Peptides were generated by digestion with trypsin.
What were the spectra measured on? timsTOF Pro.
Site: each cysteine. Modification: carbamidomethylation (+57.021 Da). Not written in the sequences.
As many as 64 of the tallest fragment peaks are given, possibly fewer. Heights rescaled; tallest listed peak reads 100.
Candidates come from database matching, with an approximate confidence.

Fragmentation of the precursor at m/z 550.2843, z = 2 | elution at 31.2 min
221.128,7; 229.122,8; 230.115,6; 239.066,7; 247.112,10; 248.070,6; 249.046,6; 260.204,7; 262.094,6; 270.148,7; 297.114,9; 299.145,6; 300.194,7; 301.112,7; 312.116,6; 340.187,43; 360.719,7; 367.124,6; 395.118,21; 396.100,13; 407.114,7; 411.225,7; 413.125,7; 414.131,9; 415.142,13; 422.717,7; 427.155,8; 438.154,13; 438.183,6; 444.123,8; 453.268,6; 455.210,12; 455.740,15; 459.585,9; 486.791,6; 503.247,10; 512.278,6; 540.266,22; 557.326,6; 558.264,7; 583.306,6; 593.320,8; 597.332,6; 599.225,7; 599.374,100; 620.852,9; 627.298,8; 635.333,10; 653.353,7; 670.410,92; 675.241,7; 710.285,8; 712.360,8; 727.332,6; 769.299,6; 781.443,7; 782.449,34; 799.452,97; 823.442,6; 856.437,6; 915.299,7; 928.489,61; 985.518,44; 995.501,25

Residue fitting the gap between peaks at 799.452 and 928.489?
Peak-to-peak difference 129.037; matches glutamate (E), residue mass 129.043.

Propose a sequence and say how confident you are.
NGEEAPELLK
Probability correct: 99%
Next best: none close

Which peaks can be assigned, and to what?
599.37 y5
300.19 y5++
670.41 y6
799.45 y7
928.49 y8
985.52 y9
301.11 b3
781.44 y7-H2O
455.74 y8-H2O++
413.13 b4-NH3
340.19 internal PEL
411.23 internal APEL
453.27 internal PELL

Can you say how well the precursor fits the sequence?
By calculation the m/z is 550.2851, which means an error of -1.5 ppm.

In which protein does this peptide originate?
Sodium-dependent phosphate transport protein 2B (SLC34A2, Q27960), residues 255 to 264.

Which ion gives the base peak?
For m/z 599.374, the assignment is y5: the last 5 residues (PELLK), charge 1+.

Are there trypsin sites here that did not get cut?
No missed sites.